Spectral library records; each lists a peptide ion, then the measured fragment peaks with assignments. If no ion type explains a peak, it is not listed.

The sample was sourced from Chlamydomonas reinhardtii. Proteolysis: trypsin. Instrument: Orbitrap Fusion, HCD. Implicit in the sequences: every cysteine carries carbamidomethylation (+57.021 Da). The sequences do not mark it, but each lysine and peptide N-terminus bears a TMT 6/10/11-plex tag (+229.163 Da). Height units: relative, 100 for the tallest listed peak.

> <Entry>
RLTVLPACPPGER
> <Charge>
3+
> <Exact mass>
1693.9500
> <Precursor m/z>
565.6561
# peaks
133.0436 (12) [Imm-C(cam)]
175.1194 (21) [y1]
230.1713 (12) [cleaved tag]
278.1480 (22) [y5++]
329.1272 (12) [internal PAC]
350.2409 (17) [b4++]
406.7820 (52) [b5++]
442.2078 (22) [y8++]
455.3087 (20) [b6++]
458.2352 (26) [y4]
490.8271 (25) [b7++]
538.2636 (11) [y5-NH3]
555.2894 (94) [y5]
570.8428 (33) [b8++]
671.4756 (8) [a4]
682.4437 (16) [b4-NH3]
699.4757 (25) [b4]
715.3195 (35) [y6]
784.5605 (18) [a5]
786.3575 (33) [y7]
795.5331 (14) [b5-NH3]
812.5599 (40) [b5]
883.4110 (100) [y8]
980.6484 (13) [b7]
1112.6854 (10) [a8]
1140.6798 (10) [b8]
Reliability: 99%

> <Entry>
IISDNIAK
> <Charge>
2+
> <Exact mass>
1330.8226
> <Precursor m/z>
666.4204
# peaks
230.1705 (96) [cleaved tag]
315.2594 (46) [a1]
343.2545 (86) [b1]
376.2762 (45) [y1]
428.3450 (7) [a2]
447.3140 (39) [y2]
456.3388 (41) [b2]
543.3740 (12) [b3]
560.3989 (16) [y3]
657.4158 (27) [prec-H2O++]
657.9126 (35) [prec-NH3++]
658.4010 (83) [b4]
674.4414 (67) [y4]
772.4417 (37) [b5]
789.4726 (19) [y5]
857.5256 (7) [a6]
876.5010 (80) [y6]
885.5269 (35) [b6]
956.5610 (25) [b7]
971.5781 (4) [y7-H2O]
989.5856 (100) [y7]
Reliability: 99%